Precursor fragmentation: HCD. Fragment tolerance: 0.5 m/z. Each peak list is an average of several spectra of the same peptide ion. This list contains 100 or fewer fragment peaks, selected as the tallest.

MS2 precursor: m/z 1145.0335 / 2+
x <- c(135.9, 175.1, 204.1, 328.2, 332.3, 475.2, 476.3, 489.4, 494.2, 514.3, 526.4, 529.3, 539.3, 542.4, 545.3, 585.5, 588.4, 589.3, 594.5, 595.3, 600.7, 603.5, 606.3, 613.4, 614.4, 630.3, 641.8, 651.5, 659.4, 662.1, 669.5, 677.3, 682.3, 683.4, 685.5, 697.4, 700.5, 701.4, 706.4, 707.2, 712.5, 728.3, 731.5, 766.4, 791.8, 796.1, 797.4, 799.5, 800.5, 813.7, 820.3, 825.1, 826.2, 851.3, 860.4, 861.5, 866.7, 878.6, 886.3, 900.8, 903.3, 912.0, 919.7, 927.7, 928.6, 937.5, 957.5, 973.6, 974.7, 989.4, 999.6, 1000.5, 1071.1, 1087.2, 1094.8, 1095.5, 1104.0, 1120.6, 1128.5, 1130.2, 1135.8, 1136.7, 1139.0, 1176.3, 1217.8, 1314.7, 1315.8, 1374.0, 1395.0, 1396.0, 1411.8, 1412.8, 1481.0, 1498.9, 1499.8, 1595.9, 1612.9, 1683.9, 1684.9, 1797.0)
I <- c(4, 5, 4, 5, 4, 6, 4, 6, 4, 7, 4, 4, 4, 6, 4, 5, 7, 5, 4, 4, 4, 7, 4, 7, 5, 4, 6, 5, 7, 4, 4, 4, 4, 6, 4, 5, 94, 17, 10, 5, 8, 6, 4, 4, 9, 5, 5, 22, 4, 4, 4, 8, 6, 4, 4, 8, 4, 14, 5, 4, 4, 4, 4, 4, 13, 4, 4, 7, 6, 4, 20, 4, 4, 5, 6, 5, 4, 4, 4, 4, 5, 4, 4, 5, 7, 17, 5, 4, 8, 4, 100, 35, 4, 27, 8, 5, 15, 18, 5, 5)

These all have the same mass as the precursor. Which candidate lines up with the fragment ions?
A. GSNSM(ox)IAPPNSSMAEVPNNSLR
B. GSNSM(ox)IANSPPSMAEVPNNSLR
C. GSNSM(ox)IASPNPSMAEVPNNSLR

Which one? B, GSNSM(ox)IANSPPSMAEVPNNSLR. Series b and y, matched ions: 14 for A, 20 for B and 16 for C.

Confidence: 0.99
Fragment ions:
m/z 175.1: y1
m/z 328.2: b4-18
m/z 475.2: b5-18
m/z 489.4: y4
m/z 585.5: y5-18
m/z 588.4: b6-18
m/z 603.5: y5
m/z 606.3: b6
m/z 659.4: b7-18
m/z 683.4: y6-17
m/z 700.5: y6
m/z 701.4: y6 13C
m/z 706.4: y13(2+)
m/z 799.5: y7
m/z 800.5: y7 13C
m/z 860.4: b9-18
m/z 861.5: b9-17
m/z 878.6: b9
m/z 928.6: y8
m/z 957.5: b10-18
m/z 999.6: y9
m/z 1000.5: y9 13C
m/z 1217.8: y11
m/z 1314.7: y12
m/z 1315.8: y12 13C
m/z 1411.8: y13
m/z 1412.8: y13 13C
m/z 1498.9: y14
m/z 1499.8: y14 13C
m/z 1595.9: y15-17
m/z 1612.9: y15
m/z 1683.9: y16
m/z 1684.9: y16 13C
m/z 1797.0: y17